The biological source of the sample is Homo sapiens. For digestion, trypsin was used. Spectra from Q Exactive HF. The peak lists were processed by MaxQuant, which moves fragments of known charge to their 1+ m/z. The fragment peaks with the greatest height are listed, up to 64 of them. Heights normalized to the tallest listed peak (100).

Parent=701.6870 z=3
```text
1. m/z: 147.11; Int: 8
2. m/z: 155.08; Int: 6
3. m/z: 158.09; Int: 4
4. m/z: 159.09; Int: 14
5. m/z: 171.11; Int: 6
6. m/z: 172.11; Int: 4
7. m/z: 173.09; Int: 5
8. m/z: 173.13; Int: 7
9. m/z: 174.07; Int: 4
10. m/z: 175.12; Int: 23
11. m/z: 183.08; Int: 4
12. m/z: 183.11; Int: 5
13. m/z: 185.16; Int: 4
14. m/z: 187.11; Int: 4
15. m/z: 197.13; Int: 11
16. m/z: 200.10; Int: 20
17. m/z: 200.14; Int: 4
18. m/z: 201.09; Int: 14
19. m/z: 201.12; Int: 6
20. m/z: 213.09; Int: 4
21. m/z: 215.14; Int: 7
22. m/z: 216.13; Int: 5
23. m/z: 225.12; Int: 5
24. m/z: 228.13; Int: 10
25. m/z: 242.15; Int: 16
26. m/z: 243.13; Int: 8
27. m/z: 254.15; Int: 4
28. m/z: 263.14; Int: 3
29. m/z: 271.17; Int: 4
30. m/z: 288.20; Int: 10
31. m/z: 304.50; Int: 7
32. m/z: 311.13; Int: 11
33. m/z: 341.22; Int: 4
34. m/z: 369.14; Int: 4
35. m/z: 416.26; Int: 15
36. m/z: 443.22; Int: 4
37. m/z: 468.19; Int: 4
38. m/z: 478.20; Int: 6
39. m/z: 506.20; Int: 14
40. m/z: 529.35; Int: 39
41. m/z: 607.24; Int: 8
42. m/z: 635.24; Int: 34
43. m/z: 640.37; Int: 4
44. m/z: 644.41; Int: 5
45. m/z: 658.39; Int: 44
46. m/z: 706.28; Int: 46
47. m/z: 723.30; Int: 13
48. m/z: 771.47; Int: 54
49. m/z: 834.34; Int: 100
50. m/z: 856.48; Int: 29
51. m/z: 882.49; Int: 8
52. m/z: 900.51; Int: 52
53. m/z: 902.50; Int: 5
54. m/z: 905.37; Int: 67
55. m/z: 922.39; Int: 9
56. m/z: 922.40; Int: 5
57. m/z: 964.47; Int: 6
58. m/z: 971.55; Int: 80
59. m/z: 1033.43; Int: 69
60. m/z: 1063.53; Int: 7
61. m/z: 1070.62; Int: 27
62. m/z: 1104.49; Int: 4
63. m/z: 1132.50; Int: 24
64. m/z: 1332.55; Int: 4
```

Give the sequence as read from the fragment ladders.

The precursor sits at m/z 701.6870 with charge 3+, so the neutral mass is 2102.039 Da.

We read the y series from the C-terminus, starting from water plus a proton (19.018):
y1 175.12: +156.10 = R
y2 288.20: +113.08 = L/I
y3 416.26: +128.06 = Q
y4 529.35: +113.09 = L/I
y5 658.39: +129.04 = E
y6 771.47: +113.08 = L/I
y7 900.51: +129.04 = E
y8 971.55: +71.04 = A
y9 1070.62: +99.07 = V
From: last y ion; to: whole peptide (MH+); difference: 1032.43 = a gap that this step does not resolve

Stepping through the b ions from the N-terminus, beginning from a proton (1.007):
b 369.14: +368.13 = a gap that this step does not resolve
b 506.20: +137.06 = H
b 635.24: +129.04 = E
b 706.28: +71.04 = A
b 834.34: +128.06 = Q
b 905.37: +71.03 = A
b 1033.43: +128.06 = Q
b 1132.50: +99.07 = V

Together the steps give [gap 368.13]HEAQAQVAELELQLR, with each open stretch written as its mass. I and L are not distinguished.

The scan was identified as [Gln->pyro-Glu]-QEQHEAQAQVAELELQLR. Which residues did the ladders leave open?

[Gln->pyro-Glu]-QEQ accounts for the 368.13 gap (calc. 368.133).
Total: 2102.039 Da calculated, 2102.039 Da from the precursor.

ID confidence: 99%
Peak assignments:
175.12  y1
288.20  y2
416.26  y3
529.35  y4
658.39  y5
771.47  y6
900.51  y7
971.55  y8
1070.62  y9
369.14  b3
506.20  b4
635.24  b5
706.28  b6
834.34  b7
905.37  b8
1033.43  b9
1132.50  b10
158.09  y1-NH3
271.17  y2-NH3
640.37  y5-H2O
882.49  y7-H2O
213.09  a2
607.24  a5
171.11  int. VA
172.11  int. AQ-CO
173.09  int. EA-CO
183.08  int. EA-H2O
200.10  int. AQ
200.14  int. QV-CO
201.09  int. EA
215.14  int. EL-CO
225.12  int. EL-H2O
228.13  int. QV
242.15  int. LQ
243.13  int. EL
443.22  int. AELE